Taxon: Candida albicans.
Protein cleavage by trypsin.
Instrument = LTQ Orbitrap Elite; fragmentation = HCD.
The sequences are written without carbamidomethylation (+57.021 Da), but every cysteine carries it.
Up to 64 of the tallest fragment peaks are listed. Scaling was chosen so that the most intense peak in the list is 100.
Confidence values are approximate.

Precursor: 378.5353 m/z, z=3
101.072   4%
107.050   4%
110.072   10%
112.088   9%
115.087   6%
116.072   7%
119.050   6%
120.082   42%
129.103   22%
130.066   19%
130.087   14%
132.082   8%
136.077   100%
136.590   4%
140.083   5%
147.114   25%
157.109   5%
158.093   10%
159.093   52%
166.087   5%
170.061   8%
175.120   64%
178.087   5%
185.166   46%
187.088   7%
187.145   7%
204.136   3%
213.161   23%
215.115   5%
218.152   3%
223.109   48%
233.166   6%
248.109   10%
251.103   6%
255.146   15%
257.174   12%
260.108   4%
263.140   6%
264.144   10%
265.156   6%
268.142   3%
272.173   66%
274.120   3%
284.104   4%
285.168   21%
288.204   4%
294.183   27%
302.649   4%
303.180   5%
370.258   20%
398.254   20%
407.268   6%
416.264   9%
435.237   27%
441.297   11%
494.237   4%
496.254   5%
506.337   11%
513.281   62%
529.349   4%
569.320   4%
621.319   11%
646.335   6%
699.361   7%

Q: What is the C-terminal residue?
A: Arginine, written R.

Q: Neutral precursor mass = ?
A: 1132.584 Da, calculated as (m/z − 1.00728) × 3.

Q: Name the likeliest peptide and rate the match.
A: RGALDWYPR
Est. probability: 99%

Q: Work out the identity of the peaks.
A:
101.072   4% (none)
107.050   4% (none)
110.072   10% (none)
112.088   9% (immonium R-NH3)
115.087   6% (none)
116.072   7% (none)
119.050   6% (none)
120.082   42% (none)
129.103   22% (none)
130.066   19% (none)
130.087   14% (none)
132.082   8% (none)
136.077   100% (immonium Y)
136.590   4% (y2^2+)
140.083   5% (none)
147.114   25% (none)
157.109   5% (y1-H2O)
158.093   10% (y1-NH3)
159.093   52% (immonium W)
166.087   5% (none)
170.061   8% (none)
175.120   64% (y1)
178.087   5% (none)
185.166   46% (none)
187.088   7% (none)
187.145   7% (none)
204.136   3% (none)
213.161   23% (none)
215.115   5% (none)
218.152   3% (none)
223.109   48% (none)
233.166   6% (none)
248.109   10% (none)
251.103   6% (none)
255.146   15% (y2-NH3)
257.174   12% (a3)
260.108   4% (none)
263.140   6% (none)
264.144   10% (none)
265.156   6% (none)
268.142   3% (b3-NH3)
272.173   66% (y2)
274.120   3% (none)
284.104   4% (none)
285.168   21% (b3)
288.204   4% (none)
294.183   27% (none)
302.649   4% (y4-NH3^2+)
303.180   5% (none)
370.258   20% (a4)
398.254   20% (b4)
407.268   6% (none)
416.264   9% (none)
435.237   27% (y3)
441.297   11% (none)
494.237   4% (none)
496.254   5% (b5-NH3)
506.337   11% (none)
513.281   62% (b5)
529.349   4% (none)
569.320   4% (none)
621.319   11% (y4)
646.335   6% (none)
699.361   7% (b6)

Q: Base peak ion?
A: The ion at m/z 136.077 is immonium Y, corresponding to the immonium ion of tyrosine.

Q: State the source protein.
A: Ketol-acid reductoisomerase, mitochondrial (ILV5, A0A1D8PPG7), residues 327 to 335.